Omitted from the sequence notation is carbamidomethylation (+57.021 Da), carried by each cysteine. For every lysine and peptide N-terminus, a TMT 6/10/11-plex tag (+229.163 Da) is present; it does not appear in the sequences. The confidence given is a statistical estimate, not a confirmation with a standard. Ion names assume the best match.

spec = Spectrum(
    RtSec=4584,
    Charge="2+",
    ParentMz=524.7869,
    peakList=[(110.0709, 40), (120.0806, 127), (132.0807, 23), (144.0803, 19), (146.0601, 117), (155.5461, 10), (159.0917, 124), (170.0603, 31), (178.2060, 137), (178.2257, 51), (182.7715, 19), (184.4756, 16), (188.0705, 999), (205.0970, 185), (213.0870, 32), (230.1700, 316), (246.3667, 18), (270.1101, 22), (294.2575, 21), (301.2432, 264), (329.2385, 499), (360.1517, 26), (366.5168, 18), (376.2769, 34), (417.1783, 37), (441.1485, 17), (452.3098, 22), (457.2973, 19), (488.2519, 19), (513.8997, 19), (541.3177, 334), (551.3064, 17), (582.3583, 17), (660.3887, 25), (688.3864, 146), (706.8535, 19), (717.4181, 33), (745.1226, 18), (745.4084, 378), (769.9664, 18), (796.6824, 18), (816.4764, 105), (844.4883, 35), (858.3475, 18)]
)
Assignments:
| m/z | ion |
|---|---|
| 205.0970 | y1 +W |
| 329.2385 | b1 +V |
| 541.3177 | b3 +PD |
| 688.3864 | b4 +F |
| 745.4084 | b5 +G |
| 301.2432 | a1 |
| 660.3887 | a4 |
| 717.4181 | a5 |
| 213.0870 | internal-PD |
| 417.1783 | internal-PDFG |
| 120.0806 | immonium F |
| 159.0917 | immonium W |
| 230.1700 | tag ion |
Candidates, best first:
1. VPDFGVW, 95%
PTMs: only the fixed ones
Formula: C49[13C]4H74N9[15N]O12
Theoretical neutral mass: 1047.5592 Da
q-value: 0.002
Source protein: Phosphorylase b kinase regulatory subunit beta (Phkb, Q7TSH2)
Residues: 207-213
Taxon: Mus musculus

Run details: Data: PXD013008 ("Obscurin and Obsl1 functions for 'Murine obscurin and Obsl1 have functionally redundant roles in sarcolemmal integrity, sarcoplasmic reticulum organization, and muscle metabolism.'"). The sample was prepared from Mus musculus. Peptides were generated by digestion with trypsin. The instrument was LTQ Orbitrap Elite, and the fragmentation method was HCD.